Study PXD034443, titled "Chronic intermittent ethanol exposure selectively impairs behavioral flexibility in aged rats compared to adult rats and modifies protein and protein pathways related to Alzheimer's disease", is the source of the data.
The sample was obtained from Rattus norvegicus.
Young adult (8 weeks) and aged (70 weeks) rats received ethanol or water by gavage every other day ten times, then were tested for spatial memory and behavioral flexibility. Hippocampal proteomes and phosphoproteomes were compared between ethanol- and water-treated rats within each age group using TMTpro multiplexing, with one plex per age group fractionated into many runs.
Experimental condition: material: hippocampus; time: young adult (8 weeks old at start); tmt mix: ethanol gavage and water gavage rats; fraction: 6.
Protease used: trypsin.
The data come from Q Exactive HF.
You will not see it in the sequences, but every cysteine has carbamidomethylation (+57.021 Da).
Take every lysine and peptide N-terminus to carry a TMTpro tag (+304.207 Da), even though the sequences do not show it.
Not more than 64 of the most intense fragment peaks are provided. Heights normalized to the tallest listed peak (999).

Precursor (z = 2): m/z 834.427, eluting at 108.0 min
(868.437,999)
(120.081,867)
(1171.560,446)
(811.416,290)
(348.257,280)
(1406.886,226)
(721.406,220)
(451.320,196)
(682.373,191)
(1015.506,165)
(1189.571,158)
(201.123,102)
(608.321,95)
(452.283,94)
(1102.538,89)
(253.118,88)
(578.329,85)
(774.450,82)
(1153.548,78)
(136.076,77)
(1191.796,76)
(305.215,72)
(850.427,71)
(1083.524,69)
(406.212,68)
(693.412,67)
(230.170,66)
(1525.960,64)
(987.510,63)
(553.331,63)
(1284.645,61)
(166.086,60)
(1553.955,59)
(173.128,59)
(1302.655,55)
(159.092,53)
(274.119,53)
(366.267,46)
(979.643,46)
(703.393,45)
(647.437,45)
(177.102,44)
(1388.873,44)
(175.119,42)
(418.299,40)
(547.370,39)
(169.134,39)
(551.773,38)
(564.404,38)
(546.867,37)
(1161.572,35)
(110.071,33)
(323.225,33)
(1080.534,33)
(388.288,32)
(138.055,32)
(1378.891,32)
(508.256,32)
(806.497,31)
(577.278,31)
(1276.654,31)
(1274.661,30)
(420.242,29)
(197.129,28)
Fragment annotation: 166.086 is y1 +F, 253.118 is y2 +S, 452.283 is b1 +F, 553.331 is b2 +T, 682.373 is b3 +E, 811.416 is b4 +E, 868.437 is b5 +G, 1015.506 is b6 +F, 1102.538 is b7 +S, 1189.571 is b8 +S, 1302.655 is b9 +L, 850.427 is b5-18, 1171.560 is b8-18, 1284.645 is b9-18, 987.510 is a6, 1161.572 is a8, 1274.661 is a9, 173.128 is SL-28 internal, 201.123 is SL internal, 120.081 is imm F, 305.215 is intact tag
Peptide: FTEEGFSSLISF
Conf.: 99%
Modified residues: only the fixed ones
Formula: C72[13C]7H115N13[15N]2O24
Theoretical neutral mass: 1666.8415 Da
Bond coverage: 11 of 11
Neutral mass: 1666.839 Da
Specificity: one end was not made by the enzyme
Order not fixed by the main ion series: none